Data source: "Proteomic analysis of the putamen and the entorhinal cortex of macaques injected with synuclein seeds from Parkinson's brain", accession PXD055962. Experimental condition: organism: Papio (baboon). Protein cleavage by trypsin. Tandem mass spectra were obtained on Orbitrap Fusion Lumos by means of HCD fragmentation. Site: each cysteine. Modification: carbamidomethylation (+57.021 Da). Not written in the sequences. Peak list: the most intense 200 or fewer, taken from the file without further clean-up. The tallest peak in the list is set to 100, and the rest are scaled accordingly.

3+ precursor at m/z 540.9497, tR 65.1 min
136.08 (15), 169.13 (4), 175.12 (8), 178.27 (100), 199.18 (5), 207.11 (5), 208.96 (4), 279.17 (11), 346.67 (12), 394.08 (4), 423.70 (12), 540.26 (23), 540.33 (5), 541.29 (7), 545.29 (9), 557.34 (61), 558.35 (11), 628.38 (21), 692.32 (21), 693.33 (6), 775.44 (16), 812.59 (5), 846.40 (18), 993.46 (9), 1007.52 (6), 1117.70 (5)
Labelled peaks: y1 +R = 175.12 | y5 = 557.34 | y5++ = 279.17 | y6 +A = 628.38 | y7 +F = 775.44 | b4 = 545.29 | b5 +M[+15.9949] = 692.32 | b5++ = 346.67 | b7 +PG = 846.40 | b7++ = 423.70 | b8 +F = 993.46 | y5 iso1 = 558.35 | b5 iso1 = 693.33
Match: LHFFM[+15.9949]PGFAPLTAR (prob. 90%)
Mods: oxidation on M5; Chemical formula: C78H113N19O17S; Calculated monoisotopic mass: 1619.8283 Da; Intensity explained: 53%; Cleavages seen: 6 of 13; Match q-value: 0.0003; Neutral mass: 1619.827 Da; Order not fixed by the main ion series: L1-F4, P6-G7, P10-A13